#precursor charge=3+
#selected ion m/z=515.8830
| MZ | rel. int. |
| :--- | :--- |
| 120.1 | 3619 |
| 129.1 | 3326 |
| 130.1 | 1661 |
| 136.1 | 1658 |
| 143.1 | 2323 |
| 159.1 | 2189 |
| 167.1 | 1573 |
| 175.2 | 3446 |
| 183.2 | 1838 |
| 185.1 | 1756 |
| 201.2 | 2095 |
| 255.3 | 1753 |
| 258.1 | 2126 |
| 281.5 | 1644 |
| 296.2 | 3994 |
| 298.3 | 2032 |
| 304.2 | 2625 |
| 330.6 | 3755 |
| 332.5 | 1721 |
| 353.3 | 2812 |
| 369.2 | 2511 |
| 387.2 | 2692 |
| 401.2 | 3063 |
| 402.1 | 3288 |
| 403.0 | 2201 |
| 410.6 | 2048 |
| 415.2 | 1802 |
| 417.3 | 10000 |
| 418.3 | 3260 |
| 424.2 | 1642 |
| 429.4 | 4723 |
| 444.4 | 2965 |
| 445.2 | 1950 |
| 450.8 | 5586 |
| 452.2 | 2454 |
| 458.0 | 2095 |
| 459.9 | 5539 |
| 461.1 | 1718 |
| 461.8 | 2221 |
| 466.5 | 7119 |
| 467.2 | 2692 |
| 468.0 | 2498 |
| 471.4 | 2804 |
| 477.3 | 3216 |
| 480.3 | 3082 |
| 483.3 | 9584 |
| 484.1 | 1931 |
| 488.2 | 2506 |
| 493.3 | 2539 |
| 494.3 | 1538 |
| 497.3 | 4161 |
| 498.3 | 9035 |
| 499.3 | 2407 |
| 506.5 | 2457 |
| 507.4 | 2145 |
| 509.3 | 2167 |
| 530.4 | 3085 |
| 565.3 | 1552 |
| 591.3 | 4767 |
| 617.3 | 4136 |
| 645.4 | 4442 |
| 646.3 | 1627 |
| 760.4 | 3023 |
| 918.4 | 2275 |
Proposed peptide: TRS[+79.9663]PS[+79.9663]PDDILER (0.90)
PTMs: phosphorylation on S3 and phosphorylation on S5 | Intensity explained: 36% | Cleavages seen: 8 of 11 | Protein: Serine/threonine-protein kinase PRP4 homolog (PRP4K, Q13523) | Protein's organism: Homo sapiens | Precursor neutral mass: 1544.627 Da | Order not fixed by the main ion series: T1-R2, S3-S5
Peaks accounted for:
  175.2 y1 +R
  304.2 y2 +E
  417.3 y3 +L
  530.4 y4 +I
  645.4 y5 +D
  760.4 y6 +D
  429.4 y7^2 +P
  258.1 b2 +TR
  565.3 b9^2
  424.2 b4-H3PO4
  591.3 b5-H3PO4
  296.2 b5-H3PO4^2
  402.1 b7-H3PO4^2
  918.4 b8-H3PO4
  459.9 b8-H3PO4^2
  483.3 p-H3PO4^3
  418.3 y3 isotope
  646.3 y5 isotope

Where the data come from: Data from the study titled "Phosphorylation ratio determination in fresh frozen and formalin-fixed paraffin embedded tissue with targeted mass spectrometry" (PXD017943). Sample source (organism): Homo sapiens. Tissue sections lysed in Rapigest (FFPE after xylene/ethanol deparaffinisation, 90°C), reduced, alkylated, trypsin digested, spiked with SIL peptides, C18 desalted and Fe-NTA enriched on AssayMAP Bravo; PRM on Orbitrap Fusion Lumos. Spectra from Orbitrap Fusion Lumos. Fragment tolerance: 0.5 m/z.